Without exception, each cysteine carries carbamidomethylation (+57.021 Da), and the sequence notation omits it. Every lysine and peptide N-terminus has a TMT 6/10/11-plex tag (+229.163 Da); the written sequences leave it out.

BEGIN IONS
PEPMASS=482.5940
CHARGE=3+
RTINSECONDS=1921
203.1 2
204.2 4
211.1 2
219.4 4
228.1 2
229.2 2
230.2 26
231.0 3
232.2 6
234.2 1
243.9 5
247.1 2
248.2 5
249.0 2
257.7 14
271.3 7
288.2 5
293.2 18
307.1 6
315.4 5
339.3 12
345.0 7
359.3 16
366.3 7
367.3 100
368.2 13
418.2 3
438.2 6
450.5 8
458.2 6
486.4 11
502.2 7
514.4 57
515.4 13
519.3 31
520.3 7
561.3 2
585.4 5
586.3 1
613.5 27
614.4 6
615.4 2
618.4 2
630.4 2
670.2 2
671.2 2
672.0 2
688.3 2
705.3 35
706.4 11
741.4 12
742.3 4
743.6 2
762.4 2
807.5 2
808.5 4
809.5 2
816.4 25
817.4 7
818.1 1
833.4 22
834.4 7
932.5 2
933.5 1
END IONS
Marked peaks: 288.2 y2 +LR; 359.3 y3 +A; 519.3 y4 +C; 705.3 y5 +W; 833.4 y6 +Q; 932.5 y7 +V; 367.3 b1 +H; 514.4 b2 +F; 257.7 b2 2+; 613.5 b3 +V; 741.4 b4 +Q; 816.4 y6-NH3; 339.3 a1; 486.4 a2; 585.4 a3; 368.2 b1 iso1; 515.4 b2 iso1; 520.3 y4 iso1; 614.4 b3 iso1; 706.4 y5 iso1; 742.3 b4 iso1; 817.4 y6-NH3 iso1; 834.4 y6 iso1; 933.5 y7 iso1
ID: HFVQWCALR - 0.99
Mods: only the fixed ones
Backbone bonds with an ion: 7 of 8
Observed mass: 1444.760 Da
Order not shown by the fragments: L8-R9

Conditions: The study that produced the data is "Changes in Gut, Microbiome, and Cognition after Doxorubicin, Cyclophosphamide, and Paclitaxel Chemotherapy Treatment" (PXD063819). organism=Mus musculus. Mice were treated with chemotherapy (doxorubicin, cyclophosphamide and paclitaxel) to relate intestinal inflammation, gut microbiome changes and cognitive changes. Proteins were quantified in one TMT multiplex combining treated and control samples, split into basic-pH super-fractions. Proteins were cut into peptides with trypsin. The mass spectrometer used for acquisition was Orbitrap Eclipse. The fragment scans are low resolution (about ±0.5 m/z).